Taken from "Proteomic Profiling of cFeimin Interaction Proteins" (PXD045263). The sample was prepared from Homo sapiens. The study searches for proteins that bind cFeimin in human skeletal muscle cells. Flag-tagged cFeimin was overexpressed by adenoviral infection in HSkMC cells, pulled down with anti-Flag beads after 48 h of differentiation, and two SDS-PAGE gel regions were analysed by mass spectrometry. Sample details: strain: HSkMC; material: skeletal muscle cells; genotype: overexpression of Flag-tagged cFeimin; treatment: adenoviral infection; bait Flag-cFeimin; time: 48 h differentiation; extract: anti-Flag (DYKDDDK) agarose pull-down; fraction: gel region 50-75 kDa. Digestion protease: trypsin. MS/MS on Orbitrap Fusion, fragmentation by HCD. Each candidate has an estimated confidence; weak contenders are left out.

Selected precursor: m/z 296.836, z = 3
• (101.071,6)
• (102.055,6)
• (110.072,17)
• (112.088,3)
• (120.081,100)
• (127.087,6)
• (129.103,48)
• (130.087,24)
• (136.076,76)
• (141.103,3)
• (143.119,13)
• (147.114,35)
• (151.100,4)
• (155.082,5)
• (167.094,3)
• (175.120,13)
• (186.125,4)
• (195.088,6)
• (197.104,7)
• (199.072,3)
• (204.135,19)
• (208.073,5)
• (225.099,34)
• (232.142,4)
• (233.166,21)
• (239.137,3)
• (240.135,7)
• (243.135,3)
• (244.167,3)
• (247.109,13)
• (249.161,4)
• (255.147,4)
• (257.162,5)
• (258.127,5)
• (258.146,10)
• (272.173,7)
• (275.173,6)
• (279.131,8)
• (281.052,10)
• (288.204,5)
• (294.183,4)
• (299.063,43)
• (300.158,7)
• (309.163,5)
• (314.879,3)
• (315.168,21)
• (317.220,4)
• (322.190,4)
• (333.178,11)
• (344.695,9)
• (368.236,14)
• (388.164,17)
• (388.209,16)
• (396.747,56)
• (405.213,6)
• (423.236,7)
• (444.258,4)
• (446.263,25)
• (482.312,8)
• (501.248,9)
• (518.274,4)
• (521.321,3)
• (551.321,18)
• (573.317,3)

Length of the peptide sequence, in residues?
Peptide length = 7 residues.

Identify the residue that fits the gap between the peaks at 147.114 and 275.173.
A residue mass of 128.059, that of glutamine (Q), matches the observed gap of 128.059.

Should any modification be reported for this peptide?
No, there is none to report.

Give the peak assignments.
147.11 = y1 +K | 275.17 = y2 +Q | 551.32 = y4 +YL | 344.70 = y5(2+) +H | 388.21 = y6(2+) +S | 501.25 = b4 | 129.10 = y1-18 | 130.09 = y1-17 | 257.16 = y2-18 | 258.15 = y2-17 | 388.16 = SHY internal | 405.21 = YLQ internal | 101.07 = imm Q | 110.07 = imm H | 136.08 = imm Y

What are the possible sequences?
LSHYLQK
Confidence: confident